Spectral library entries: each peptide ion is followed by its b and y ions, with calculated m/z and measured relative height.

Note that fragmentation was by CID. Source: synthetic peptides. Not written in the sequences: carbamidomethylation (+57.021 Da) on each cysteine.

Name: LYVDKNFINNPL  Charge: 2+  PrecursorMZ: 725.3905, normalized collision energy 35
(1221.6262 100.0) <b10>
(993.5404 90.0) <b8>
(229.1547 75.0) <y2>
(1107.5834 45.0) <b9>
(880.4564 44.0) <b7>
(457.2405 39.0) <y4>
(1173.6262 37.0) <y10>
(1074.5579 30.0) <y9>
(343.1976 29.0) <y3>
(570.3246 29.0) <y5>
(587.3168 27.0) <y10(2+)>
(277.1547 21.0) <b2>
(611.3168 20.0) <b10(2+)>
(659.8431 15.0) <b11(2+)>
(831.4359 14.0) <y7>
(959.5309 11.0) <y8>
(491.2500 10.0) <b4>
(733.3879 10.0) <b6>
(376.2231 9.0) <b3>
(619.3450 9.0) <b5>
(717.3930 9.0) <y6>
(440.7318 7.0) <b7(2+)>
(668.8484 7.0) <y11(2+)>
(554.2953 5.0) <b9(2+)>
(537.7825 2.0) <y9(2+)>

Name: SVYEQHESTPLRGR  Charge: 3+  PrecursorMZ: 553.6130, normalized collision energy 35
(736.8657 100.0) <y12(2+)>
(526.7834 32.5) <y9(2+)>
(655.3340 22.1) <y11(2+)>
(590.8127 13.0) <y10(2+)>
(393.7327 10.4) <y7(2+)>
(531.2303 9.1) <b9(2+)>
(742.8600 9.1) <b13(2+)>
(458.2540 6.5) <y8(2+)>
(187.1077 5.2) <b2>
(350.1711 3.9) <b3>
(388.2415 3.9) <y3>
(479.2137 3.9) <b4>
(480.7065 3.9) <b8(2+)>
(175.1190 2.6) <y1>
(501.3256 2.6) <y4>
(598.3784 2.6) <y5>
(714.3493 2.6) <b12(2+)>
(744.3311 2.6) <b6>
(786.4581 2.6) <y7>
(873.3737 2.6) <b7>
(299.6928 1.3) <y5(2+)>
(437.1905 1.3) <b7(2+)>
(607.2722 1.3) <b5>
(699.4260 1.3) <y6>

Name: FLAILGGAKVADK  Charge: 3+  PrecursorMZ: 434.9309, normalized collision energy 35
(521.8164 100.0) <y11(2+)>
(261.1598 8.0) <b2>
(486.2979 7.0) <y10(2+)>
(578.3585 4.0) <y12(2+)>
(578.8398 3.0) <b12(2+)>
(521.3264 2.0) <b11(2+)>
(262.1397 1.0) <y2>
(332.1969 1.0) <b3>
(373.2138 1.0) <y8(2+)>

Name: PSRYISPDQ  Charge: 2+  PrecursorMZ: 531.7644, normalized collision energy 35
(704.3726 100.0) <b6>
(617.3406 96.0) <b5>
(458.7298 79.0) <b8(2+)>
(916.4523 72.0) <b8>
(446.1881 62.0) <y4>
(359.1561 59.0) <y3>
(504.2565 13.0) <b4>
(262.1034 11.0) <y2>
(341.1932 11.0) <b3>
(401.2163 9.0) <b7(2+)>
(483.2380 5.0) <y8(2+)>
(185.0921 4.0) <b2>
(722.3356 4.0) <y6>
(878.4366 4.0) <y7>
(965.4687 4.0) <y8>
(439.7220 3.0) <y7(2+)>
(801.4254 3.0) <b7>
(352.6899 2.0) <b6(2+)>
(559.2722 2.0) <y5>